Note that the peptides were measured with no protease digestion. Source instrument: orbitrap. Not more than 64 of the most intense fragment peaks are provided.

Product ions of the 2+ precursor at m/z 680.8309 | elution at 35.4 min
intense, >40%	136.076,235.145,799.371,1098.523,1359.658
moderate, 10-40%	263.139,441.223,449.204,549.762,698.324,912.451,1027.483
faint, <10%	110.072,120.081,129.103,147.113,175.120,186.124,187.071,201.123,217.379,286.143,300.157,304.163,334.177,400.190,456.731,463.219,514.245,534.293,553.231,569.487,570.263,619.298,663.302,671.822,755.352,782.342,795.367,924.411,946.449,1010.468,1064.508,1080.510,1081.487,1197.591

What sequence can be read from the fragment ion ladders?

The neutral mass calculated from the precursor m/z 680.8309 and charge 2+ is 1359.647 Da.

The y series is read from the C-terminus and starts from water plus a proton (19.018):
y1 175.120: +156.102 = R
y2 304.163: +129.043 = E
y3 441.223: +137.060 = H
y4 570.263: +129.040 = E
y5 698.324: +128.061 = Q
y6 799.371: +101.047 = T
y7 912.451: +113.080 = L/I
y8 1027.483: +115.032 = D
y9 1098.523: +71.040 = A
y10 1197.591: +99.068 = V
Interval from the last y ion to the full peptide (MH+): 163.06 = Y

Reading from the N-terminal end, the b series starts at a proton (1.007):
b2 263.139: +262.132 = possibly V + Y (order not shown)
b3 334.177: +71.038 = A
b4 449.204: +115.027 = D

The peptide assignment is YVADITQEHER, for which the calculated mass is 1359.642 Da. Telling L from I takes more than these masses.

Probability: 99%
Interpreted peaks: [(1098.523, "y9"), (235.145, "a2"), (799.371, "y6"), (136.076, "imm Y"), (1027.483, "y8"), (263.139, "b2"), (912.451, "y7"), (698.324, "y5"), (549.762, "y9++"), (449.204, "b4"), (441.223, "y3"), (175.120, "y1"), (1197.591, "y10"), (570.263, "y4"), (456.731, "y7++"), (514.245, "y8++"), (334.177, "b3"), (286.143, "int. VAD"), (304.163, "y2"), (1081.487, "y9-NH3"), (400.190, "y6++"), (110.072, "imm H"), (782.342, "y6-NH3"), (1080.510, "y9-H2O"), (300.157, "int. ADI"), (671.822, "precursor-H2O++"), (187.071, "int. AD")]